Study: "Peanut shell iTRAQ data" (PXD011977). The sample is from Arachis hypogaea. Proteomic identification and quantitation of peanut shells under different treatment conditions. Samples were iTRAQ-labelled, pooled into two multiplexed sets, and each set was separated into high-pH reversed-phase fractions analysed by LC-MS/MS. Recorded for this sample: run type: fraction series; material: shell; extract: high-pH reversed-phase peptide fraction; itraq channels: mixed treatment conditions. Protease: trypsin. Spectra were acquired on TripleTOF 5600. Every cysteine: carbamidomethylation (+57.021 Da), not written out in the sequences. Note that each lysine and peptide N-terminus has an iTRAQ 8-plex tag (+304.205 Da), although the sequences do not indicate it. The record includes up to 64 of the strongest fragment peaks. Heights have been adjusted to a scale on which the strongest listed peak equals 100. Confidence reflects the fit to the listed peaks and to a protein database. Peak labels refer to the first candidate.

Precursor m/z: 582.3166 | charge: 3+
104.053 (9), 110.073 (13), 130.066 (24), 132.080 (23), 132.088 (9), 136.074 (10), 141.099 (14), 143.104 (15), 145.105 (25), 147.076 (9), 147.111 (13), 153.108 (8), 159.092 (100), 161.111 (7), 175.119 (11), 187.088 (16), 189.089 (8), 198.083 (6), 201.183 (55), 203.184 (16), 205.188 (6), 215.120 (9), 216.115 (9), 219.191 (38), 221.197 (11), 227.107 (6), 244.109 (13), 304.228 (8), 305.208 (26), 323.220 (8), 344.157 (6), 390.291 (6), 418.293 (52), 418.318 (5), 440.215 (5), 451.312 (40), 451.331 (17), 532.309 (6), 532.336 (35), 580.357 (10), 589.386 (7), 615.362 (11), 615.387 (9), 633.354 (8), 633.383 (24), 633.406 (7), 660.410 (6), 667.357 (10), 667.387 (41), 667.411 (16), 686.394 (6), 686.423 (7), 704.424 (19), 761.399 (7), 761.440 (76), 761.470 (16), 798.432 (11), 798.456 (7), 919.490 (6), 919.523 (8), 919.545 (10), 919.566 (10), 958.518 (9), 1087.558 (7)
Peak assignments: imm. M 104.053, imm. W 159.092, GW internal 244.109, whole tag 305.208, b1 418.293, y1 451.312, b2 532.336, y2 580.357, b3 633.383, y3 667.387, b4 704.424, b5 761.440, y4 798.432
Possible identities:
- LNTAGWMSEK [99%]
PTMs: only the fixed ones; Chemical formula: C63[13C]14H125N19[15N]2O22S; Monoisotopic mass: 1743.9439 Da; Error: -9.1 ppm; Explained intensity: 44%; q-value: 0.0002; Observed mass: 1743.928 Da; Stretches of unproven order: none